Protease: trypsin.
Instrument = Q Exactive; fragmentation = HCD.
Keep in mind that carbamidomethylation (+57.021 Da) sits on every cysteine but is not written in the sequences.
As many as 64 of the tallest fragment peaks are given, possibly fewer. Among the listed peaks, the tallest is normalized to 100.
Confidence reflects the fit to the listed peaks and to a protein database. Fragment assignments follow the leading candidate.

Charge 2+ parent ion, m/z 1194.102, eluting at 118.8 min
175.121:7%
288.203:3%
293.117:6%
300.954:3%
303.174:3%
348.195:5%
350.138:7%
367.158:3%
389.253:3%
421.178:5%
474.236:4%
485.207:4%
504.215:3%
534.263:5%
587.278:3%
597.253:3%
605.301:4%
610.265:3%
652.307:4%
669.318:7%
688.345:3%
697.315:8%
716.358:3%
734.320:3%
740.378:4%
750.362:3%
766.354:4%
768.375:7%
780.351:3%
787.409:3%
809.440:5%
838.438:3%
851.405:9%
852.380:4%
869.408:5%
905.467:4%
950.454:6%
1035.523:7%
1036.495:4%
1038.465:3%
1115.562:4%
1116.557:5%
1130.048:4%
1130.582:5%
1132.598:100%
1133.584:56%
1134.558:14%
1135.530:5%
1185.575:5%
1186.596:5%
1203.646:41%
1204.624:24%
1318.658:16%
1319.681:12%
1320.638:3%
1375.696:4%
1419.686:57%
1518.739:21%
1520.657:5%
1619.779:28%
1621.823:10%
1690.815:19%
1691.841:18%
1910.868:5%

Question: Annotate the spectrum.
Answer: 175.12 y1, 288.20 y2, 293.12 internal-YE, 348.20 b3, 350.14 internal-YEG, 389.25 y3, 534.26 b5, 697.32 b6, 750.36 b7-H2O, 768.38 b7, 809.44 y6, 851.41 b8-H2O, 869.41 b8, 950.45 b9-H2O, 1035.52 y8, 1115.56 y9-NH3, 1132.60 y9, 1185.58 precursor-NH3++, 1186.60 y10-NH3, 1203.65 y10, 1318.66 y11, 1419.69 y12, 1518.74 y13, 1619.78 y14, 1690.82 y15

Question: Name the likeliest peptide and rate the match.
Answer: ALYEGYATVTDAPPECFLTLR
Confidence: firm

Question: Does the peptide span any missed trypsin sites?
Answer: None were missed.

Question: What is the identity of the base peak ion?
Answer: The peak at m/z 1132.598 is y9: the last 9 residues (PPECFLTLR), charge 1+.